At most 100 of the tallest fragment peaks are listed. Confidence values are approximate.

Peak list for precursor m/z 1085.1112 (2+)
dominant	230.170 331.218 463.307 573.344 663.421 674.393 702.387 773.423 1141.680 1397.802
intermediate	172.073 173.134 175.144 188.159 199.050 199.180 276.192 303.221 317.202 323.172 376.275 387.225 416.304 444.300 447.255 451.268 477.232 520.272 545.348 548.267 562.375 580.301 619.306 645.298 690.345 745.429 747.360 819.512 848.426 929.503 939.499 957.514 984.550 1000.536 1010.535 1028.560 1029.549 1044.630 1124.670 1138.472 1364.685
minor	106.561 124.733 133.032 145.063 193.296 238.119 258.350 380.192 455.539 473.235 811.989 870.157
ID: [+229.1629]-TLEEAPSAPPQGVTVSK[+229.1629]
Assignment confidence: almost certain
Chemical formula: C90[13C]8H163N21[15N]2O31
Precursor mass error: -0.7 ppm
Matched intensity: 67%
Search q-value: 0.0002
Protein: Roundabout homolog 1 (ROBO1, Q9Y6N7)
Location: 770-786
Taxon: Homo sapiens
Neutral mass: 2168.208 Da
Fragment matches: 702.39 b4; 230.17 tag ion; 1141.68 y9; 773.42 b5; 331.22 b1; 573.34 b3; 463.31 y2; 663.42 y4; 674.39 a4; 957.51 b7; 376.28 y1; 444.30 b2; 562.38 y3; 819.51 y6; 1044.63 y8; 387.23 internal VTVS; 545.35 a3; 745.43 a5; 323.17 internal PPQ; 303.22 a1; 1010.54 b8-H2O; 416.30 a2; 939.50 b7-H2O; 380.19 internal PPQG

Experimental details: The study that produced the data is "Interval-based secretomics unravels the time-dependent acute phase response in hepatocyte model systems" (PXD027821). Derived from Homo sapiens. The study measures time-resolved protein secretion of the hepatocyte cell lines HepG2 and HepaRG after acute-phase stimulation with IL1b or IL6, using short serum-free collection windows over several days. It also tests ADAM and matrix metalloprotease inhibitors, such as TAPI-0, for their effect on cell surface shedding. Samples were multiplexed with TMT labels. The sample: material: secretome (cell culture supernatant). The proteins had been digested by trypsin. MS used: Q Exactive.